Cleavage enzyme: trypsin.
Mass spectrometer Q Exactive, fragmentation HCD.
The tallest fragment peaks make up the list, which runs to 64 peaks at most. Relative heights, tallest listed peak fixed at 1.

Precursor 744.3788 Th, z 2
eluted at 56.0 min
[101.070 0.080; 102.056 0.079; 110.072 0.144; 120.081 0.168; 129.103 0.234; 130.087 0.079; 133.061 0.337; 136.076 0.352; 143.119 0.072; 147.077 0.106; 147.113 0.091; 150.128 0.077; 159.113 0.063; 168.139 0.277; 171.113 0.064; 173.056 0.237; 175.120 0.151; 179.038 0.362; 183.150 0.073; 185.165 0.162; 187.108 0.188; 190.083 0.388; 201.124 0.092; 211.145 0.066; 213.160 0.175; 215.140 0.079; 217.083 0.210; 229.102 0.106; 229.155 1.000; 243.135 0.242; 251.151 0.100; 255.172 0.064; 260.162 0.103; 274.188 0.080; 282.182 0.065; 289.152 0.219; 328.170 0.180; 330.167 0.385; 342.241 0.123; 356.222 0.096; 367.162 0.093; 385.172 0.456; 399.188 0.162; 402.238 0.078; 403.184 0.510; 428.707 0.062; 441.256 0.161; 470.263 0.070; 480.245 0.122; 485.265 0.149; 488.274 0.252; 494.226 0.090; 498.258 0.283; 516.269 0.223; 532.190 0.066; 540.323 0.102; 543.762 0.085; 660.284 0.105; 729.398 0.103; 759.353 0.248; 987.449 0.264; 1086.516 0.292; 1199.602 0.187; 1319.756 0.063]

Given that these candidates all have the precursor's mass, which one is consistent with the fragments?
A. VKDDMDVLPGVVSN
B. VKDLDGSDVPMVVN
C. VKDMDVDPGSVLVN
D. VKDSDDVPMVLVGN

D, sequence VKDSDDVPMVLVGN. How many b and y ions does each candidate match? 1 for A, 1 for B, 1 for C and 13 for D.

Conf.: very strong
Assignments: y2+ = 190.083; y1+ = 133.061; b10+ = 1086.516; b9+ = 987.449; b7+ = 759.353; y2-NH3+ = 173.056; y3+ = 289.152; b11+ = 1199.602; int VPM = 328.170; int PMVL = 441.256; b6+ = 660.284; y7+ = 729.398; int PMVLV = 540.323; b9++ = 494.226; b10++ = 543.762; y4+ = 402.238; b2-NH3+ = 211.145; b8++ = 428.707